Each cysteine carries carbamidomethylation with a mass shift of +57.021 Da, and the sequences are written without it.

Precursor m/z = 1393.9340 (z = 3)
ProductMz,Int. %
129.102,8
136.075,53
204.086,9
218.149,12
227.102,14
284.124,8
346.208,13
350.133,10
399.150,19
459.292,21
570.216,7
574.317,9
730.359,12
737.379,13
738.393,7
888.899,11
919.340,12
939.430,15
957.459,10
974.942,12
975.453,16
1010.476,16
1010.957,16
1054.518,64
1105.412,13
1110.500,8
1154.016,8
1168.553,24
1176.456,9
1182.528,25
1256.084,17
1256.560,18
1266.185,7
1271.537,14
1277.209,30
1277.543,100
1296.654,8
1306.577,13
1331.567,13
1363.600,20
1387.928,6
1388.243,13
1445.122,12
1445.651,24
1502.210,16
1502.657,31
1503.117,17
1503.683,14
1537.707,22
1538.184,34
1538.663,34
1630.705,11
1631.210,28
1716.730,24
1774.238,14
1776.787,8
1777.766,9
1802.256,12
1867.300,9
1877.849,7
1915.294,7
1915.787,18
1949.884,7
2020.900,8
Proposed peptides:
1) ADYPEGDGNWAN[+0.9840]YNTFGSAEAATSDDYKNPGYYDIQAK (low)
2) ADYPEGDGNWANYNTFGSAEAATSDDYKNPGYYDIQAK as its M+1 isotope (very low)
3) ADYPEGDGNWANYN[+0.9840]TFGSAEAATSDDYKNPGYYDIQAK (very low)
Protein match: Intelectin-2 (ITLN2, Q8WWU7); Observed mass: 4178.780 Da
Assignments (first sequence): 129.102: y1-H2O, 136.075: immonium Y, 218.149: y2, 227.102: internal PE, 284.124: internal PEG, 346.208: y3, 350.133: b3, 399.150: internal PEGD, 459.292: y4, 570.216: internal PEGDGN, 574.317: y5, 730.359: y12++, 737.379: y6, 888.899: y15++, 919.340: b9, 939.430: y16++, 957.459: y8, 974.942: y17++, 1010.476: y18++, 1054.518: y9, 1105.412: b10, 1110.500: y20++, 1154.016: y21++, 1168.553: y10, 1176.456: b11, 1182.528: y22++, 1256.084: y23++, 1277.543: y35+++, 1296.654: y11, 1306.577: y24++, 1363.600: y25++, 1387.928: precursor-H2O+++, 1388.243: precursor-NH3+++, 1445.122: y26++, 1502.657: y27++, 1538.184: y28++, 1631.210: y29++, 1716.730: y31++, 1774.238: y32++, 1776.787: y15, 1867.300: y34++, 1877.849: y16, 1915.787: y35++

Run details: organism=Homo sapiens. Sample conditions: fraction: 02. The enzyme used for digestion was trypsin. The fragmentation method was HCD.